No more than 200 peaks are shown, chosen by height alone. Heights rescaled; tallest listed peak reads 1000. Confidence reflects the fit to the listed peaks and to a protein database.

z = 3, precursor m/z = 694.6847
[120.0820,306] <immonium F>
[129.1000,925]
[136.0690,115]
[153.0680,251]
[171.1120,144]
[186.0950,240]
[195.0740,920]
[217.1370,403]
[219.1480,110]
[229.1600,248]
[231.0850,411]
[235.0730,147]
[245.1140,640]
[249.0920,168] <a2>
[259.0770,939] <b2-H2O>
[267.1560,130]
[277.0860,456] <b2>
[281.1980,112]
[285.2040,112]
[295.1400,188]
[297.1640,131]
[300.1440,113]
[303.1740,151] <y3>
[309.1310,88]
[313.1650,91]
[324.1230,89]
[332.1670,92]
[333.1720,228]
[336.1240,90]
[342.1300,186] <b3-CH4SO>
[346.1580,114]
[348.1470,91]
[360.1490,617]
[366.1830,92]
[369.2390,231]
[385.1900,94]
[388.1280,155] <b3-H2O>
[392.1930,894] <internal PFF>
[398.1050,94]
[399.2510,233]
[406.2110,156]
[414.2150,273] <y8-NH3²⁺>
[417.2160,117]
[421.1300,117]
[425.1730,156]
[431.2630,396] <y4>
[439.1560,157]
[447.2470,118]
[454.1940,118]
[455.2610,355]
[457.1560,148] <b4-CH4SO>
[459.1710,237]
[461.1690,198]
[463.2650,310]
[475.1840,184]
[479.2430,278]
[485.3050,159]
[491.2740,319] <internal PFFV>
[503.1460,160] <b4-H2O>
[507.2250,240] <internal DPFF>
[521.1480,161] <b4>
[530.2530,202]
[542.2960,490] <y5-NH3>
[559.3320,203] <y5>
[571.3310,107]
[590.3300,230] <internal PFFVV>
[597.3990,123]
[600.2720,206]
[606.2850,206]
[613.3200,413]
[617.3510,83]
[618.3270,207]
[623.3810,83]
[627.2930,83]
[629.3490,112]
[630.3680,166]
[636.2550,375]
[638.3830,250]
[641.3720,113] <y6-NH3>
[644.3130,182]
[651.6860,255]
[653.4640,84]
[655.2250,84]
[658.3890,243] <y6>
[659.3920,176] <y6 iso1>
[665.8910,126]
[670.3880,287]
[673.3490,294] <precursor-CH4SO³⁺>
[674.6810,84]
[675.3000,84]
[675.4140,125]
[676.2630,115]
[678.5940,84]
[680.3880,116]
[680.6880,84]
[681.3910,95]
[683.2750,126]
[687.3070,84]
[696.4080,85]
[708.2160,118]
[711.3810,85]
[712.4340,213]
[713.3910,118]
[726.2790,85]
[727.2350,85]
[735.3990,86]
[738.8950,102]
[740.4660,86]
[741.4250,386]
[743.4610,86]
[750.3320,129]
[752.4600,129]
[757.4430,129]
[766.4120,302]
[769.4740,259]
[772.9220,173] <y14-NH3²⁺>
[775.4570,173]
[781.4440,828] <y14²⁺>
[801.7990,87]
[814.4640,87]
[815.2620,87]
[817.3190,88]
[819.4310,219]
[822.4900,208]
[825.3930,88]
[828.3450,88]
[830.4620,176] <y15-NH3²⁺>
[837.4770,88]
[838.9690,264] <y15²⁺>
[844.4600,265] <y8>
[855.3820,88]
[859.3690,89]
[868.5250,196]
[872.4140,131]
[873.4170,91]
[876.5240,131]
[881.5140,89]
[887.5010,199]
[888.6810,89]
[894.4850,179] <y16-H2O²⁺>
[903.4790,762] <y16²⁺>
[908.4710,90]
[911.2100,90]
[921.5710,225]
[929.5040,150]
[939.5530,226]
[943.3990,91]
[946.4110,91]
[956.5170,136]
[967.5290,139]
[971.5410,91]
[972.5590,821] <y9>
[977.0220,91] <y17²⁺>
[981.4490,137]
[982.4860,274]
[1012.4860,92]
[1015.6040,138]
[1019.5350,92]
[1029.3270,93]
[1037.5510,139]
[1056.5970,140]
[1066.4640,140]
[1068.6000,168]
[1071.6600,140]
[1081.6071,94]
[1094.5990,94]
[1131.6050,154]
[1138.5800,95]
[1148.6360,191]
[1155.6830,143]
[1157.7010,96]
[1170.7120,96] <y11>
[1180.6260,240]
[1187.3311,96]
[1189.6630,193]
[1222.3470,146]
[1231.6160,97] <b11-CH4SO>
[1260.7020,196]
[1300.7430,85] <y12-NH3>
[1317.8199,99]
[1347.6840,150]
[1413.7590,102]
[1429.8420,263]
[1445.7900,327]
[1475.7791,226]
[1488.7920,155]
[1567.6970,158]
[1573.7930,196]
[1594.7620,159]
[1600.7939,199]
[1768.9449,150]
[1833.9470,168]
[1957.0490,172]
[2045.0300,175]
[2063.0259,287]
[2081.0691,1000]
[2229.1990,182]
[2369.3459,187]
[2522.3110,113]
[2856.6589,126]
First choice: (+42.01)-SM(+15.99)EDPFFVVKGEVQKAVN
Confidence: near certain
Mods: acetylation on the N-terminus and oxidation on M2
Formula: C93H144N22O30S
Calculated monoisotopic mass: 2081.0139 Da
Mass error: +8.8 ppm
Cleavages seen: 11 of 17
Species: Homo sapiens
Observed mass: 2081.032 Da
Residues the ladder does not order: P5-F7, G11-E12, A16-N18

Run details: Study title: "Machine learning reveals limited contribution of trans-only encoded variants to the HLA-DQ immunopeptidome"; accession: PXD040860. In terms of species, the sample is from Homo sapiens. Recorded for this sample: run type: fraction series; strain: IHW09043; material: HLA-homozygous B lymphoblastoid cells; medium: RPMI with 15% fetal bovine serum and sodium pyruvate; extract: HLA-DQ-bound peptides (SPVL3 antibody affinity eluate); fraction: RP-HPLC fraction 25. Which protease was used? None; the peptides were measured undigested. Instrument for these spectra: TripleTOF 5600.